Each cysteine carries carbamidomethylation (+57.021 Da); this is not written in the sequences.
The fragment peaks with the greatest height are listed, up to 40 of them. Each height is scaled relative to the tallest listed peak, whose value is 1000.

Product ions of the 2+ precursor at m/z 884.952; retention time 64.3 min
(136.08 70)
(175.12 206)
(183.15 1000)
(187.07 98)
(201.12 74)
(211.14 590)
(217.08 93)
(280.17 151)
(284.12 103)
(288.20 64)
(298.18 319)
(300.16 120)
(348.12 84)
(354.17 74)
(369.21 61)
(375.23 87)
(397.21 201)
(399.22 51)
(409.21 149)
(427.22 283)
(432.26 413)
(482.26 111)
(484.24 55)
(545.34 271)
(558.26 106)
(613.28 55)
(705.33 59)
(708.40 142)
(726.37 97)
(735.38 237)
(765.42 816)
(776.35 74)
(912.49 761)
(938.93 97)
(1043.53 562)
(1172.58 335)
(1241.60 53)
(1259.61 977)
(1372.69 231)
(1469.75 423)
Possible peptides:
  ADIPLSEMFGYIGSLR [99%]
Formula: C80H125N19O24S | Share of listed intensity explained: 92% | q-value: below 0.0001 | Source protein: Elongation factor G (fusA, B6ENH1) | Species: Aliivibrio salmonicida | Measured neutral mass: 1767.889 Da | Order taken from the database: A1-D2
Fragment ions:
y1	175.12
y2	288.20
y3	375.23
y4	432.26
y5	545.34
y6	708.40
y7	765.42
y8	912.49
y9	1043.53
y10	1172.58
y11	1259.61
y12	1372.69
y13	1469.75
y13++	735.38
b2	187.07
b3	300.16
b4	397.21
b7	726.37
y11-H2O	1241.60
a4	369.21
internal IP-CO	183.15
internal LS	201.12
internal IP	211.14
internal SE	217.08
internal PLS-H2O	280.17
internal PLS	298.18
internal SEM	348.12
internal PLSE	427.22
internal PLSEM	558.26
internal PLSEMF	705.33
Y immonium	136.08

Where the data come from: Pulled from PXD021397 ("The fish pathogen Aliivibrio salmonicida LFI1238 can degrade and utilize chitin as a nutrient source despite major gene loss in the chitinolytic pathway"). Material from Aliivibrio salmonicida LFI1238 was analysed. The peptides come from proteins digested with trypsin. Mass spectrometer: Q Exactive. Fragmentation method: HCD.